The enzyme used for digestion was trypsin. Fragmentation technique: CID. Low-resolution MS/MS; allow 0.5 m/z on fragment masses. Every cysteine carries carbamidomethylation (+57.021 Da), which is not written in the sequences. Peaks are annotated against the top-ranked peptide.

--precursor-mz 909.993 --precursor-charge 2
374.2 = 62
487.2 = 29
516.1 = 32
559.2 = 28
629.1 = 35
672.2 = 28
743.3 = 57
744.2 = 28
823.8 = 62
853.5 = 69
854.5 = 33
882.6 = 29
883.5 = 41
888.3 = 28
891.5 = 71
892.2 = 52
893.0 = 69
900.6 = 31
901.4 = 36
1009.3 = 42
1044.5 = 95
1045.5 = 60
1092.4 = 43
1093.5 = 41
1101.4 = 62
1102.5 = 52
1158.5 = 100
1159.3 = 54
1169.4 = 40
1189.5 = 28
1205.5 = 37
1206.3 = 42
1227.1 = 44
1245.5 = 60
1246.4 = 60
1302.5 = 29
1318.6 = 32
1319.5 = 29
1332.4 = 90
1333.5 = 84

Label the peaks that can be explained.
{"y12+": 1158.5, "y10+": 1044.5, "y14+": 1332.4, "y14+ 13C": 1333.5, "y17++": 853.5, "y11+": 1101.4, "b3+": 374.2, "y13+": 1245.5, "y10+ 13C": 1045.5, "y13+ 13C": 1246.4, "y7+": 743.3, "y12+ 13C": 1159.3, "y11+ 13C": 1102.5, "parent-H2O++": 900.6, "b4+": 487.2, "y6+": 672.2, "y5+": 559.2, "y7+ 13C": 744.2}

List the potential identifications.
  LPYLSSGGPGFALLEAAR: 99%

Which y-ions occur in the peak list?
y5, y6, y7, y10, y11, y12, y13, y14 and y17.

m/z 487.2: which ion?
m/z 487.2 is assigned as b4+, that is, the first 4 residues (LPYL), charge 1+.

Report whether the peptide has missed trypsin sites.
Zero.

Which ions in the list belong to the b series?
b3 and b4.